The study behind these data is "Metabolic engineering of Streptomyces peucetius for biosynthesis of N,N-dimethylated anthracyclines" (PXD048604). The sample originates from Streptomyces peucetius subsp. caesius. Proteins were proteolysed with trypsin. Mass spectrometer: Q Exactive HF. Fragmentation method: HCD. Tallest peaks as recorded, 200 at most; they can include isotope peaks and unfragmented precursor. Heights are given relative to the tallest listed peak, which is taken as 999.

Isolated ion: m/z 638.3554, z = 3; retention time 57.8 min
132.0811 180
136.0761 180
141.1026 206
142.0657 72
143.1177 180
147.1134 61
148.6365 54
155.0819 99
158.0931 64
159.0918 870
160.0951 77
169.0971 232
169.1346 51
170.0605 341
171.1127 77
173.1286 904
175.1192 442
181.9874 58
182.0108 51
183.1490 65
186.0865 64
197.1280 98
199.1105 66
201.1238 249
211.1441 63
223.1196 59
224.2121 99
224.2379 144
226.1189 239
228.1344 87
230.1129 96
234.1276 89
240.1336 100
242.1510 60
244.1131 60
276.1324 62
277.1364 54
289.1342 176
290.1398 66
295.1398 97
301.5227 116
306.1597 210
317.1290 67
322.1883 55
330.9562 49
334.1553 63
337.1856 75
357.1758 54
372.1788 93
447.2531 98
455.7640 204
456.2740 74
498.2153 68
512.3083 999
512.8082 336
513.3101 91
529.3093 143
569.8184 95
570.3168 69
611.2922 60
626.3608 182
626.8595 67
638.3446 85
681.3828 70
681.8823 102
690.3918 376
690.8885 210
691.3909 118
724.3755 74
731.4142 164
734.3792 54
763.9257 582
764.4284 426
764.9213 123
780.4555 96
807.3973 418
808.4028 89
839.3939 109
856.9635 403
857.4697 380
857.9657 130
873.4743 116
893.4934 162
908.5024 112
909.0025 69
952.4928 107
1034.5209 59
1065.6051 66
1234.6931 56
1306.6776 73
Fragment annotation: y1-NH3 158.0931, imm W 159.0918, imm W 13C 160.0951, int PV-CO 169.1346, a2 173.1286, y1 175.1192, int LP-CO 183.1490, int PV 197.1280, b2 201.1238, int LP 211.1441, int PQ 226.1189, int QL 242.1510, int FQ 276.1324, int WF-CO 306.1597, int WF 334.1553, int QLD 357.1758, y8-NH3^2 447.2531, y8^2 455.7640, y9^2 512.3083, y9^2 13C 512.8082, y9^2 13C2 513.3101, y5 529.3093, y10^2 569.8184, y10^2 13C 570.3168, y11^2 626.3608, y11^2 13C 626.8595, y12-H2O^2 681.3828, y12-NH3^2 681.8823, y12^2 690.3918, y12^2 13C 690.8885, y12^2 13C2 691.3909, y13^2 763.9257, y13^2 13C 764.4284, y14^2 856.9635, y14^2 13C 857.4697, y14^2 13C2 857.9657, y8-NH3 893.4934, y11-NH3 1234.6931
Putative peptide: TVWFQLDLPQRPVGTR, 0.99
Mods: none; Precursor mass error: +6.5 ppm; Matched intensity: 62%; Bond coverage: 9 of 15; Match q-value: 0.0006; Residues whose order the peaks leave open: T1-V2, P9-R11, P12-T15